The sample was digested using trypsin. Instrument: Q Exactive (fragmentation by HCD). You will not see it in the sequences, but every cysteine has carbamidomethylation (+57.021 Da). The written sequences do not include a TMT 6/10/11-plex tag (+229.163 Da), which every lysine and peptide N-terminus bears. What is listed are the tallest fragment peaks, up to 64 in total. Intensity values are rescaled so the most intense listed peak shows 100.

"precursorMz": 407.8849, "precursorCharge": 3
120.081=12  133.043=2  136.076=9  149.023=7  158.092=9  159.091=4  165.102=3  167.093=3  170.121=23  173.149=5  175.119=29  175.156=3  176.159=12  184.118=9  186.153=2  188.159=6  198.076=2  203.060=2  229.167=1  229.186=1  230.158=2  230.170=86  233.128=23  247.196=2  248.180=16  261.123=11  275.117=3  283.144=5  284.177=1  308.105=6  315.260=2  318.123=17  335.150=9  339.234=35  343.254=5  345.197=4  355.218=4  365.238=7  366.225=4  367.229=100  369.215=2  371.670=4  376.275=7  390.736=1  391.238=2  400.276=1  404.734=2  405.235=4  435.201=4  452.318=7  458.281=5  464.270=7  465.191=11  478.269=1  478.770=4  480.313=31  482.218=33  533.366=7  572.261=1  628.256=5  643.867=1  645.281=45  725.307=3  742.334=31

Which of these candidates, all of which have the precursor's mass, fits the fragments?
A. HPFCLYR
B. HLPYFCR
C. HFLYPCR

B = HLPYFCR. Matched b and y ions stand at 3 for A, 9 for B and 4 for C.

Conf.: 0.99
Fragment annotation: immonium F at 120.081; immonium C(cam) at 133.043; immonium Y at 136.076; y1-NH3 at 158.092; y1 at 175.119; b1 2+ at 184.118; tag ion at 230.170; internal PY-CO at 233.128; internal PY at 261.123; internal FC at 308.105; y2-NH3 at 318.123; y2 at 335.150; a1 at 339.234; b1 at 367.229; y5 2+ at 371.670; a2 at 452.318; y3-NH3 at 465.191; b2 at 480.313; y3 at 482.218; y4-NH3 at 628.256; y4 at 645.281; y5-NH3 at 725.307; y5 at 742.334